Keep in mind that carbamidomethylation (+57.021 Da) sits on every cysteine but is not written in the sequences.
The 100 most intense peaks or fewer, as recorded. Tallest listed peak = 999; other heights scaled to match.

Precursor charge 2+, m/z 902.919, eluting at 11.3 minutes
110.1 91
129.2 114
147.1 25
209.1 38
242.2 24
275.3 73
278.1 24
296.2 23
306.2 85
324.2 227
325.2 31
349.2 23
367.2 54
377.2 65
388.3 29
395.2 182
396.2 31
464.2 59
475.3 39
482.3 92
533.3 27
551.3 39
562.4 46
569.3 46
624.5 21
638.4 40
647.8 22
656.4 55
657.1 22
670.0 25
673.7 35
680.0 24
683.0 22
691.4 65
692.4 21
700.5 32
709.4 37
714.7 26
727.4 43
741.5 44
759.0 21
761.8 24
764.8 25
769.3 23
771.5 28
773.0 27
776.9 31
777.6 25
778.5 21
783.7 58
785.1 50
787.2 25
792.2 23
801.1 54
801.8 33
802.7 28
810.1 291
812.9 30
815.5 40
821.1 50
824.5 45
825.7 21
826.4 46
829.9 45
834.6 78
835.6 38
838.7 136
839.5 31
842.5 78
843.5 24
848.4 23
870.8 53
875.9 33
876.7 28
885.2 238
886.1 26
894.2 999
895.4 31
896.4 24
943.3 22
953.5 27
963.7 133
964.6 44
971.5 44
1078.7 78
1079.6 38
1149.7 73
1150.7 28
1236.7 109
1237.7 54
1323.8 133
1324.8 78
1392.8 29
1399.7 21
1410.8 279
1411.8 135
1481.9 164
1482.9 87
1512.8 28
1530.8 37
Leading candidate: EGHASSSADEGSQSSLKK, probability 99%
Molecular formula: C71H117N23O32 | Theoretical neutral mass: 1803.8235 Da | Explained intensity: 72% | Bond coverage: 14 of 17 | Protein match: Uncharacterized protein (TGME49_248740, S8G0I2) | Protein positions: 600-617 | Species: Toxoplasma gondii | Neutral mass: 1803.823 Da
Annotation:
| m/z | ion |
|---|---|
| 110.1 | imm. H |
| 129.2 | y(1)-H2O |
| 275.3 | y(2) |
| 296.2 | a(3) |
| 306.2 | b(3)-H2O |
| 324.2 | b(3) |
| 377.2 | b(4)-H2O |
| 388.3 | y(3) |
| 395.2 | b(4) |
| 396.2 | b(4) iso1 |
| 482.3 | b(5) |
| 551.3 | b(6)-H2O |
| 562.4 | y(5) |
| 569.3 | b(6) |
| 638.4 | b(7)-H2O |
| 656.4 | b(7) |
| 709.4 | b(8)-H2O |
| 727.4 | b(8) |
| 741.5 | y(15)++ |
| 777.6 | y(7) |
| 810.1 | y(16)++ |
| 824.5 | b(9)-H2O |
| 834.6 | y(8) |
| 835.6 | y(8) iso1 |
| 838.7 | y(17)++ |
| 842.5 | b(9) |
| 843.5 | b(9) iso1 |
| 894.2 | precursor-H2O++ |
| 953.5 | b(10)-H2O |
| 963.7 | y(9) |
| 964.6 | y(9) iso1 |
| 971.5 | b(10) |
| 1078.7 | y(10) |
| 1079.6 | y(10) iso1 |
| 1149.7 | y(11) |
| 1150.7 | y(11) iso1 |
| 1236.7 | y(12) |
| 1237.7 | y(12) iso1 |
| 1323.8 | y(13) |
| 1324.8 | y(13) iso1 |
| 1392.8 | y(14)-H2O |
| 1399.7 | b(15)-H2O |
| 1410.8 | y(14) |
| 1411.8 | y(14) iso1 |
| 1481.9 | y(15) |
| 1482.9 | y(15) iso1 |
| 1512.8 | b(16)-H2O |
| 1530.8 | b(16) |

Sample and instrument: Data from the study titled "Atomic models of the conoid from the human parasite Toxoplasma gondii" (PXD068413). Species sampled: Toxoplasma gondii. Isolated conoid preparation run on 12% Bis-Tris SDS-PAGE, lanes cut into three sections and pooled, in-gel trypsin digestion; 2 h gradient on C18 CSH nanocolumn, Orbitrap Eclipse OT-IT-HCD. Digestion enzyme: trypsin. Instrument = Orbitrap Eclipse. Fragment m/z values are accurate only to about 0.5.